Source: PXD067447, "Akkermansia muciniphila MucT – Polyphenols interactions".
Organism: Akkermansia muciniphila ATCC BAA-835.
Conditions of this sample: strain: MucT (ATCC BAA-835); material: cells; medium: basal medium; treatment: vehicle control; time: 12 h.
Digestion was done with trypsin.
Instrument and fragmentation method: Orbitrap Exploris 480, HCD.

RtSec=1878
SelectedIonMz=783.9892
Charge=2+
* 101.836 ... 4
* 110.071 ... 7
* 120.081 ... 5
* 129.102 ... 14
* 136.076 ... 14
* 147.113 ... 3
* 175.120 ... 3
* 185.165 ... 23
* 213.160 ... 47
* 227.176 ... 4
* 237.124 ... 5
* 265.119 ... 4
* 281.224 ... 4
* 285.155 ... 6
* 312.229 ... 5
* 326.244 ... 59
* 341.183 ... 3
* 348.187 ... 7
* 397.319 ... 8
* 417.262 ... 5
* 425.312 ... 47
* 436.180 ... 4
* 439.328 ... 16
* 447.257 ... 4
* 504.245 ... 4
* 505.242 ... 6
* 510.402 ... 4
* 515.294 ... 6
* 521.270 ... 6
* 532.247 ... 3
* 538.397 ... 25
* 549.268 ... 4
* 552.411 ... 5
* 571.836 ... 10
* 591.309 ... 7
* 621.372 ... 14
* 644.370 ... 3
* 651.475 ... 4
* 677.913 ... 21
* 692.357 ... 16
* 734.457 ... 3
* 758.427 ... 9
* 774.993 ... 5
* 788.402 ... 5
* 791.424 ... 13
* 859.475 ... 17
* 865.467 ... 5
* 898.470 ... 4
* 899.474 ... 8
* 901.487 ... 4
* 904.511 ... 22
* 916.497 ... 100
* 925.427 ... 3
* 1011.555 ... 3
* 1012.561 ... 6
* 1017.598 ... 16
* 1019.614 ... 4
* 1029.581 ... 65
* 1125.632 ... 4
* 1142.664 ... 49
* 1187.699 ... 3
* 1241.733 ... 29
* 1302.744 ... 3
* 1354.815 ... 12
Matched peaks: {"147.113": "y_1", "758.427": "y_7", "859.475": "y_8", "916.497": "y_9", "1029.581": "y_10", "515.294": "y_10 2+", "1142.664": "y_11", "571.836": "y_11 2+", "1241.733": "y_12", "621.372": "y_12 2+", "1354.815": "y_13", "677.913": "y_13 2+", "734.457": "y_14 2+", "213.160": "b_2", "326.244": "b_3", "425.312": "b_4", "538.397": "b_5", "651.475": "b_6", "129.102": "y_1-H2O", "899.474": "y_9-NH3", "1012.561": "y_10-NH3", "1125.632": "y_11-NH3", "185.165": "a_2", "397.319": "a_4", "510.402": "a_5", "227.176": "int(II)", "285.155": "int(NLG)", "439.328": "int(IIVL)"}
Putative peptide: VIIVLLGTNNLGGRK
Match confidence: confident
Other possibilities: -
PTMs: none; Chemical formula: C70H127N21O19; Calculated monoisotopic mass: 1565.9617 Da; Error: +1.4 ppm; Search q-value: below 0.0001; Protein match: Lipolytic protein G-D-S-L family (Amuc_1544, B2ULH8); Organism: Akkermansia muciniphila; Measured neutral mass: 1565.964 Da; Residues whose order the peaks leave open: N9-R14
Probably mixed in: YTNGLILVTGSVGSGK (2+), giving b_2 265.119, y_4 348.187, b_4 436.180, y_5 447.257, b_5 549.268, y_7 591.309, y_8 692.357, y_9 791.424, y_10 904.511, y_11 1017.598, y_13 1187.699